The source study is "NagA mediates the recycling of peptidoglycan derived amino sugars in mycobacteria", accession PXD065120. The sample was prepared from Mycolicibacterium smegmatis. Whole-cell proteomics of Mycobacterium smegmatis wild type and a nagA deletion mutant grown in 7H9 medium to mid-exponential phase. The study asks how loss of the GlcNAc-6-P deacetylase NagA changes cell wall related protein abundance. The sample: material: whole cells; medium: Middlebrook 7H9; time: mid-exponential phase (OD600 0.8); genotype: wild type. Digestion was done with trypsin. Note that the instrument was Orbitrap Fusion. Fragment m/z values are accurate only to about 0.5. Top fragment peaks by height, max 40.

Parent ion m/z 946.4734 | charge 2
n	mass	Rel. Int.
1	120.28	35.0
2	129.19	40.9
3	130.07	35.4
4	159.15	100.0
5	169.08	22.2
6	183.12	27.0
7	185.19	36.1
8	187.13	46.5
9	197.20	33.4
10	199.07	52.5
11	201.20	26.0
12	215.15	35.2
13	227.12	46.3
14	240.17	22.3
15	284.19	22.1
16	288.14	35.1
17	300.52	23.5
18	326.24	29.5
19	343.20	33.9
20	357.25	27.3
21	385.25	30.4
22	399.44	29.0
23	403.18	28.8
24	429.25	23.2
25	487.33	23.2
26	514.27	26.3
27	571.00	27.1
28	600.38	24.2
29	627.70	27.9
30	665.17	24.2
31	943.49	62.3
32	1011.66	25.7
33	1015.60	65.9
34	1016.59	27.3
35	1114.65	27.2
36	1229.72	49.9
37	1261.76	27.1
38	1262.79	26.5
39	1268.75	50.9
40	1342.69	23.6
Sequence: EGFSEIDVAVASAEAIGAR
Certainty: fairly high, 90%
PTMs: none
Formula: C81H130N22O30
Monoisotopic mass: 1890.9323 Da
Bonds covered: 6 of 18
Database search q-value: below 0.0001
Protein match: asparagine synthase (glutamine-hydrolyzing) (asnB, A0R058)
Residues: 320-338
Species: Mycolicibacterium smegmatis
Measured neutral mass: 1890.932 Da
Order not fixed by the main ion series: E1-G2, F3-E5, A9-E14, A15-R19
Labelled peaks:
120.28  imm. F
159.15  a2
169.08  b2-H2O
187.13  b2
403.18  b4-H2O
487.33  y5
1015.60  y11
1016.59  y11 isotope
1114.65  y12
1229.72  y13
1342.69  y14